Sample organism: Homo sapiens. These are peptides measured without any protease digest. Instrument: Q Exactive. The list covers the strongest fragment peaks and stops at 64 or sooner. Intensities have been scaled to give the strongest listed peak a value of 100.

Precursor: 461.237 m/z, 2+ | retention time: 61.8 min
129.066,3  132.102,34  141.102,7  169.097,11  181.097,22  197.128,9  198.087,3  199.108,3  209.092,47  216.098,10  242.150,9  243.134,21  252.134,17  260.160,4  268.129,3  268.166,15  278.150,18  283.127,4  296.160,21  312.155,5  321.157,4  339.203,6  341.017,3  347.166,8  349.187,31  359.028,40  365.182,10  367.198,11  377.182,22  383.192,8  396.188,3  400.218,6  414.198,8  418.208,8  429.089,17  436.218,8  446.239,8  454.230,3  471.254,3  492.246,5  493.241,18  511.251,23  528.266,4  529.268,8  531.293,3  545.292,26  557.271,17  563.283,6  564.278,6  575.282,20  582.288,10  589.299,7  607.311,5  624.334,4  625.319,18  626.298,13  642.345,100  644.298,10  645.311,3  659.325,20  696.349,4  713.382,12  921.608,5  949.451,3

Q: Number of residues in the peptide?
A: 9 residues long.

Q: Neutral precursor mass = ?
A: 920.459 Da, which is the difference m/z − 1.00728 multiplied by 2.

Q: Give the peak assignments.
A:
132.102: y1+
260.160: y2+
545.292: y5+
713.382: y7+
209.092: b2+
377.182: b4+
575.282: b6+
242.150: y2-H2O+
243.134: y2-NH3+
528.266: y5-NH3+
696.349: y7-NH3+
557.271: b6-H2O+
644.298: b7-H2O+
181.097: a2+
278.150: a3+
349.187: a4+
367.198: int. PAPT
414.198: int. PTSQ
454.230: int. PAPTS
582.288: int. PAPTSQ

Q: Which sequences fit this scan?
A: (pyro)-QPPAPTSQL
Confidence: 0.99
Other contenders: -

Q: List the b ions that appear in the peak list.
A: b2, b4 and b6.

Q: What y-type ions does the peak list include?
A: y1, y2, y5 and y7.

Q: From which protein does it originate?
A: POU domain, class 6, transcription factor 2 (POU6F2, P78424), residues 234 to 242.

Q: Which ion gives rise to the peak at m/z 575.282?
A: The signal at m/z 575.282 corresponds to b6+, namely the first 6 residues (QPPAPT), charge 1+.